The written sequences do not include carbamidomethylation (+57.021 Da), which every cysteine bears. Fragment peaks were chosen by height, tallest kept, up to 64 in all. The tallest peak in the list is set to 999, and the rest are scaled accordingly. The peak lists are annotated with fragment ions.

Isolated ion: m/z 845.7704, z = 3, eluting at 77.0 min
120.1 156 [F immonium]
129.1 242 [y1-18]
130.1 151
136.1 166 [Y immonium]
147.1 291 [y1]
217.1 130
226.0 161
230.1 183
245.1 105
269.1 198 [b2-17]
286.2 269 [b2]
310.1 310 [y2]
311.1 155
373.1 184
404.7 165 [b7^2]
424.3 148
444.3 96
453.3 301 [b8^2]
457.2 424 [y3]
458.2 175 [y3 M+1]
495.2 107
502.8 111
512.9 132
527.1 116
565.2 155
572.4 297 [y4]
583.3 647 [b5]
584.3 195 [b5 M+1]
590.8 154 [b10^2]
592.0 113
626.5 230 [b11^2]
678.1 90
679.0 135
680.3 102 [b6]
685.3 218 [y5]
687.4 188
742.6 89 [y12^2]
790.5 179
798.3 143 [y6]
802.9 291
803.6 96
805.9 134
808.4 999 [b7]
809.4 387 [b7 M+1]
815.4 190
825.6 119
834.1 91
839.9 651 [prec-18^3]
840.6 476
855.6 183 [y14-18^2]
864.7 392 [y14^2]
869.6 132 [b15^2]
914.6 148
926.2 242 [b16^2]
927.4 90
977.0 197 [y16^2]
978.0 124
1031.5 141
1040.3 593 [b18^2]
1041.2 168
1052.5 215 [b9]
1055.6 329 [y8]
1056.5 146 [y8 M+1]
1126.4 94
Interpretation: ERPAEPQPFQATKEQLLDFYK
Chance of being right: 0.99
Modified residues: none
Formula: C116H175N29O35
Calculated monoisotopic mass: 2534.2805 Da
Mass error: +3.5 ppm
Explained intensity: 66%
Cleavages seen: 15 of 20
Protein: Pyruvate dehydrogenase E1 component subunit alpha (pdhA, A0A147HUL1)
Protein positions: 17-37
Measured neutral mass: 2534.289 Da
Residues the ladder does not order: E1-R2, P3-E5, T12-K13, E14-Q15

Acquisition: The study covers Rhizobium sp. Leaf68 and Sphingomonas sp. Leaf257. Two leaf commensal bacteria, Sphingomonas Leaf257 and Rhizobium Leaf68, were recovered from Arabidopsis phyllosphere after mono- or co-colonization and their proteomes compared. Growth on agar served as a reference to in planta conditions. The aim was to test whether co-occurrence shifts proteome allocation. Cell pellets lysed in urea with sonication, reduced, alkylated, trypsin digested, C18 desalted; analysed by nanoUPLC on Orbitrap Fusion Tribrid, 3% ACN/0.1% FA resolubilization. Digest: trypsin. MS/MS on Orbitrap Fusion, fragmentation by HCD. MS2 resolution: low (0.5 m/z tolerance).